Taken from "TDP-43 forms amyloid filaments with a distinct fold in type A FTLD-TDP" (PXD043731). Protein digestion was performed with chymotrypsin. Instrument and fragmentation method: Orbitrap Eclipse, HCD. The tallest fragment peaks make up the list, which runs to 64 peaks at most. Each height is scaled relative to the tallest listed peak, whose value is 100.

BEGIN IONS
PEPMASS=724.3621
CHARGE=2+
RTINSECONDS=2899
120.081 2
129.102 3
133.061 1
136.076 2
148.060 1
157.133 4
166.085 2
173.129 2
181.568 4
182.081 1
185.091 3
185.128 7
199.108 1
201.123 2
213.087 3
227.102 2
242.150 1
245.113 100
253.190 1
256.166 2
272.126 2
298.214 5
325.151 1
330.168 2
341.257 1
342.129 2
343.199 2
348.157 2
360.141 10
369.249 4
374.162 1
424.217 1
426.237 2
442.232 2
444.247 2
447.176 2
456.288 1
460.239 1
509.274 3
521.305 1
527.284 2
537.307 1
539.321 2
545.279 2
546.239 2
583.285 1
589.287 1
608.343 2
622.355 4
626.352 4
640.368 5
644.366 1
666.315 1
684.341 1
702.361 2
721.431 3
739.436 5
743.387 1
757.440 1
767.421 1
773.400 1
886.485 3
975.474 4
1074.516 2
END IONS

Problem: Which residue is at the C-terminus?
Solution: That is glutamate (E).

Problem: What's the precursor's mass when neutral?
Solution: A neutral mass of 1446.710 Da follows from (m/z − 1.00728) × 2.

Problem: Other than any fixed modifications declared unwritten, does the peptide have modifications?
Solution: No modifications to list.

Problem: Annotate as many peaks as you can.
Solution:
* 148.060 = y1
* 245.113 = y2
* 360.141 = y3
* 185.128 = b2
* 298.214 = b3
* 369.249 = b4
* 456.288 = b5
* 757.440 = b8
* 886.485 = b9
* 227.102 = y2-H2O
* 342.129 = y3-H2O
* 539.321 = b6-H2O
* 640.368 = b7-H2O
* 739.436 = b8-H2O
* 157.133 = a2
* 341.257 = a4
* 173.129 = internal TV-CO
* 185.091 = internal DP-CO
* 201.123 = internal TV
* 213.087 = internal DP
* 256.166 = internal AIA
* 330.168 = internal TVE
* 343.199 = internal AIAS
* 447.176 = internal ETTD

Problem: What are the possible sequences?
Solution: {"IAIASTTVETTDPE": "99%"}

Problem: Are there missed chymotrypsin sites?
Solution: There are none.

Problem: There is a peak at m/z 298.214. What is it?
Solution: Ion: b3. m/z: 298.214. Corresponds to the first 3 residues (IAI), charge 1+.